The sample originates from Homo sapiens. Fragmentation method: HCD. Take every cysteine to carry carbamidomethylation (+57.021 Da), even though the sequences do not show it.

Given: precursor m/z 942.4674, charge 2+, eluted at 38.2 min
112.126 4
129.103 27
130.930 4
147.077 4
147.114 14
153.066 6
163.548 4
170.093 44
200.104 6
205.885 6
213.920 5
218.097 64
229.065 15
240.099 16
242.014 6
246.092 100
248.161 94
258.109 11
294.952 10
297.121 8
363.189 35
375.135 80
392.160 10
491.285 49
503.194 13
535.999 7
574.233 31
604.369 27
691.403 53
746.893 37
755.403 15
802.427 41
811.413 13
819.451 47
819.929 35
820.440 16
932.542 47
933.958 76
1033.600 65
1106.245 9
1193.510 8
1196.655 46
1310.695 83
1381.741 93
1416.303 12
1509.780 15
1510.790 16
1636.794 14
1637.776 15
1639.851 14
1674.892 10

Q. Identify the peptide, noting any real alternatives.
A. NMEQANYTIQSLKDTK
ID confidence: near certain, 99%
Competing matches: nothing close

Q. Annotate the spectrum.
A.
y1-H2O	129.103
y1	147.114
internal-QA	200.104
a2	218.097
b2-NH3	229.065
internal-EQ-H2O	240.099
b2	246.092
y2	248.161
internal-EQ	258.109
y3	363.189
b3	375.135
y4	491.285
b4	503.194
b5	574.233
y5	604.369
y6	691.403
y13-NH3++	746.893
y13++	755.403
y7-NH3	802.427
y14-NH3++	811.413
y14++	819.929
y8	932.542
p-NH3++	933.958
y9	1033.600
y10	1196.655
y11	1310.695
y12	1381.741

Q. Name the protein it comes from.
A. Charged multivesicular body protein 5 (CHMP5, Q9NZZ3), residues 88 to 103.